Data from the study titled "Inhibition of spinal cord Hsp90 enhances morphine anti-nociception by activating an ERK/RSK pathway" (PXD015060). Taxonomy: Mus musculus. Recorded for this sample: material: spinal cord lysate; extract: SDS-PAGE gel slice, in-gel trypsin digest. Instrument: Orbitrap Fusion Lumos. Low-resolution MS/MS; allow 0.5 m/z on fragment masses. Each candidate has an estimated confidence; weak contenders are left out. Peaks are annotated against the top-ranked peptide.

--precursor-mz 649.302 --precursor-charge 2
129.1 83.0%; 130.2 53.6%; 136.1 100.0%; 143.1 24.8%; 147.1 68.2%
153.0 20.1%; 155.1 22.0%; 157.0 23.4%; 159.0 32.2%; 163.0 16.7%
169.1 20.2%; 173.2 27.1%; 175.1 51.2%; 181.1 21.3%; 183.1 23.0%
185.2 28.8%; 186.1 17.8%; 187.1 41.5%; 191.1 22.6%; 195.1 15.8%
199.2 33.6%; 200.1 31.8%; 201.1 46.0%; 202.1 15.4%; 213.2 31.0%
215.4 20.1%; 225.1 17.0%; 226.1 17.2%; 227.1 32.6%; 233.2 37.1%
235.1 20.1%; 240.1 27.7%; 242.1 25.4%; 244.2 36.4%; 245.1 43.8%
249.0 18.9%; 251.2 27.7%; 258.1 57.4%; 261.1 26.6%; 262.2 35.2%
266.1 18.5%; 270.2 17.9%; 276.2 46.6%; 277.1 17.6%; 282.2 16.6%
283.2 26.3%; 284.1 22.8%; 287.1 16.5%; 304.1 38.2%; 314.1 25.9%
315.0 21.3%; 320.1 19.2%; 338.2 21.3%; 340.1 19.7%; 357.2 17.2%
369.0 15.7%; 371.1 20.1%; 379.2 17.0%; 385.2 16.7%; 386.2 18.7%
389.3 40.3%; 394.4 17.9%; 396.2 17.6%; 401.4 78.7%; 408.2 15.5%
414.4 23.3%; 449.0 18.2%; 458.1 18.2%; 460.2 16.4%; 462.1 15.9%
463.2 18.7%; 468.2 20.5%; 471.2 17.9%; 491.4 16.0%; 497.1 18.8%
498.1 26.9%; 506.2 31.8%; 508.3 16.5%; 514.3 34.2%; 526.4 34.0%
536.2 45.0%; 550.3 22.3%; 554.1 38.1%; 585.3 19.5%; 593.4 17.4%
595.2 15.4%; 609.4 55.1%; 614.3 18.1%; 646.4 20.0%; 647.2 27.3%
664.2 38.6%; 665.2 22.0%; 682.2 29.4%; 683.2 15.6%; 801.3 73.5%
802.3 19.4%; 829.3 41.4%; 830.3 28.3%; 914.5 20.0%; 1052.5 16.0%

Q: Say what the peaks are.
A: y1-H2O (129.1), y1 (147.1), y2 (276.2), y3 (389.3), y6²⁺ (401.4), b4 (497.1), y8²⁺ (514.3), y4 (536.2), y5 (664.2), y5 iso1 (665.2), y6 (801.3), y6 iso1 (802.3), y7 (914.5)

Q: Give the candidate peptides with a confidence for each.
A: S[Phospho]CLLHQFIEK
Probability: 99%
Could also be: none close

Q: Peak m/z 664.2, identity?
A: For m/z 664.2, the assignment is y5: the last 5 residues (QFIEK), charge 1+.

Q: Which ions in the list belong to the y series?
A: y1, y2, y3, y4, y5, y6, y7 and y8.

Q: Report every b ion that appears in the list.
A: b4.